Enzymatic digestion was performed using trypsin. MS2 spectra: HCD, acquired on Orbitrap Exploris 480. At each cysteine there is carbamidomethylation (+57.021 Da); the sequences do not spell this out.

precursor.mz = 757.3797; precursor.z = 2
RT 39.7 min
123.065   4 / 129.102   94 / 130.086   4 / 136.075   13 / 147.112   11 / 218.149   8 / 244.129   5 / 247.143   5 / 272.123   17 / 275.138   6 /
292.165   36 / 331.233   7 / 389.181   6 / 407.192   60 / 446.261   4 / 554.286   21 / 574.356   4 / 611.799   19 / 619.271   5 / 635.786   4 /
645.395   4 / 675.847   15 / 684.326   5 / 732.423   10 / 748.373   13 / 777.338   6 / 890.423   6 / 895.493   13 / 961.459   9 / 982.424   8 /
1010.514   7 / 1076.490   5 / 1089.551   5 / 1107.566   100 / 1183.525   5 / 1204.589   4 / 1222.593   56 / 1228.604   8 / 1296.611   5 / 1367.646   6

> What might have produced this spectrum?
YKDPDYSAKDLAK (confidence 99%)

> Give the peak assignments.
y1+ +K at 147.112 | y2+ +A at 218.149 | y3+ +L at 331.233 | y4+ +D at 446.261 | y5+ +K at 574.356 | y6+ +A at 645.395 | y7+ +S at 732.423 | y8+ +Y at 895.493 | y9+ +D at 1010.514 | y10+ +P at 1107.566 | y10++ at 554.286 | y11+ +D at 1222.593 | y11++ at 611.799 | y12++ +K at 675.847 | b2+ +YK at 292.165 | b3+ +D at 407.192 | b5+ +PD at 619.271 | b10+ at 1183.525 | b11+ +L at 1296.611 | b12+ +A at 1367.646 | b12++ at 684.326 | y1-H2O+ at 129.102 | y1-NH3+ at 130.086 | y10-H2O+ at 1089.551 | y11-H2O+ at 1204.589 | b2-NH3+ at 275.138 | b3-H2O+ at 389.181 | precursor-H2O++ at 748.373 | internal KD at 244.129 | immonium Y at 136.075